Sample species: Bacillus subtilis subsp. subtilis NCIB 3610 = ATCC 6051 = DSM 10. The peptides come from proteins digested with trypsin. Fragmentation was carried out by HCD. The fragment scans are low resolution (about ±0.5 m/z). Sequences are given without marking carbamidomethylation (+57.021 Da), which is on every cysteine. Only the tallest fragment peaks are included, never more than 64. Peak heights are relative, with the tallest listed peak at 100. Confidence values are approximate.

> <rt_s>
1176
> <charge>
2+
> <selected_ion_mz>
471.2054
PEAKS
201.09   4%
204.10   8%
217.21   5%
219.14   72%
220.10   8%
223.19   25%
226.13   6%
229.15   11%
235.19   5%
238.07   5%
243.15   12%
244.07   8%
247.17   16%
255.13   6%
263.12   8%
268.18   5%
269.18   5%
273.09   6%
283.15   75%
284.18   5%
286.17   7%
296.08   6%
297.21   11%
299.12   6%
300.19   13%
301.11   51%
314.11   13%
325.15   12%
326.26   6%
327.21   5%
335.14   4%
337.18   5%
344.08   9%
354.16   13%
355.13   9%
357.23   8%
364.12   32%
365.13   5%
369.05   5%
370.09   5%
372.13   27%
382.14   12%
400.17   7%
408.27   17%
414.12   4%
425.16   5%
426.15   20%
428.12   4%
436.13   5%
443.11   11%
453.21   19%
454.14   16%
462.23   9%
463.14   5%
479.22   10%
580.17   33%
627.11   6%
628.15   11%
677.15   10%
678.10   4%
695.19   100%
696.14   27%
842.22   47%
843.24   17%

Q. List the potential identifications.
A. VFDTDCGK (confidence 0.99)

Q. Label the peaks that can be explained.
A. 204.10 = y2 | 219.14 = a2 | 229.15 = b2-18 | 247.17 = b2 | 344.08 = b3-18 | 364.12 = y3 | 365.13 = y3+i | 462.23 = prec-18^2 | 479.22 = y4 | 580.17 = y5 | 677.15 = y6-18 | 695.19 = y6 | 696.14 = y6+i | 842.22 = y7 | 843.24 = y7+i

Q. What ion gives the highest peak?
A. The identity of the m/z 695.19 peak is y6: the last 6 residues (DTDCGK), charge 1+.

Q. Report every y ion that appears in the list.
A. y2, y3, y4, y5, y6 and y7.

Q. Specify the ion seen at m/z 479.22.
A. For m/z 479.22, the assignment is y4: the last 4 residues (DCGK), charge 1+.

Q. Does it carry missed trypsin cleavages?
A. Missed sites: 0.